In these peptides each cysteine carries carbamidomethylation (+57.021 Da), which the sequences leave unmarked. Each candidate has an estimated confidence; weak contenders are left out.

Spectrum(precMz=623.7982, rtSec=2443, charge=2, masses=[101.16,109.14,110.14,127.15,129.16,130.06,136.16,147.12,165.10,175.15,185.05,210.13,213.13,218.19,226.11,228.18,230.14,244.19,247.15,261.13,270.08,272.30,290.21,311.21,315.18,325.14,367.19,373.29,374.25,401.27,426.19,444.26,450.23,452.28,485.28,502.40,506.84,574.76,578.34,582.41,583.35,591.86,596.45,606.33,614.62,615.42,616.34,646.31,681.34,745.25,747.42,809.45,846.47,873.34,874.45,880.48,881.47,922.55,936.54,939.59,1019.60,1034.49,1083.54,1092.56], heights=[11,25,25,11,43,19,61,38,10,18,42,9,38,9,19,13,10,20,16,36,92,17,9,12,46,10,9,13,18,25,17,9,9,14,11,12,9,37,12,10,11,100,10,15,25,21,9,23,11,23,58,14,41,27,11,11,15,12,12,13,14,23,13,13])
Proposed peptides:
  (+26)-HM(ox)DYGVQINK (0.75)
Annotated peaks: 110.14 (imm(H)) | 129.16 (y1-H2O) | 147.12 (y1) | 261.13 (y2) | 311.21 (b2) | 373.29 (b6(2+)) | 374.25 (y3) | 426.19 (b3) | 485.28 (y4-NH3) | 502.40 (y4) | 646.31 (b5) | 745.25 (b6) | 873.34 (b7) | 874.45 (b7 13C) | 936.54 (y8) | 1083.54 (y9)

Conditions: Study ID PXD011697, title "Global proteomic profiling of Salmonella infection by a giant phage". For digestion, trypsin was used. The spectra were recorded on Orbitrap Fusion Lumos. Fragment m/z values are accurate only to about 0.5.